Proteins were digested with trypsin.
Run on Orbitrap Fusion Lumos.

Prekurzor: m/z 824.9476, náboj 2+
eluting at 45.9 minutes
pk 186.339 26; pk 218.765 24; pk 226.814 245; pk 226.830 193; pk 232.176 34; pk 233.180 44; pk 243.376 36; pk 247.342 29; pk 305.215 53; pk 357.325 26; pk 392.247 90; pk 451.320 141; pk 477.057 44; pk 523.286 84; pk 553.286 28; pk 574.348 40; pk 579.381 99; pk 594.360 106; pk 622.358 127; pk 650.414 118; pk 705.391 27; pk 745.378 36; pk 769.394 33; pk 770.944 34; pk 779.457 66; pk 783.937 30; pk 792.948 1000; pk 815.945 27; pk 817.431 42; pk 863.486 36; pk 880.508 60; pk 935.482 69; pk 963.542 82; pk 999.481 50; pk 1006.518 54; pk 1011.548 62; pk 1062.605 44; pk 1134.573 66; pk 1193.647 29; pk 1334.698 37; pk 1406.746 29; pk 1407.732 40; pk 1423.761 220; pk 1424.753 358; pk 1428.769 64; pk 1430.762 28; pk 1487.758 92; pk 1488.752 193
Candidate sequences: {"[+304.2071]-SMVM[+15.9949]TEAQK[+304.2071]": "98%"}
Elemental formula: C57[13C]14H123N13[15N]4O22S2
Calculated monoisotopic mass: 1647.8821 Da
Observed mass: 1647.881 Da
Order taken from the database: none
Interpreted peaks: p-CH4SO^2 792.948, y1 451.320, b3 622.358, y3 650.414, a3 594.360, y2 579.381, b1 392.247, b2 523.286, y6-CH4SO 963.542, b6-CH4SO 935.482, y4 779.457, b8-CH4SO 1134.573, y5 880.508, b7-CH4SO 1006.518, whole tag 305.215, b6 999.481, y7-CH4SO 1062.605, y5-NH3 863.486, b4 769.394, y8-CH4SO 1193.647, p-H2O^2 815.945, b4-CH4SO 705.391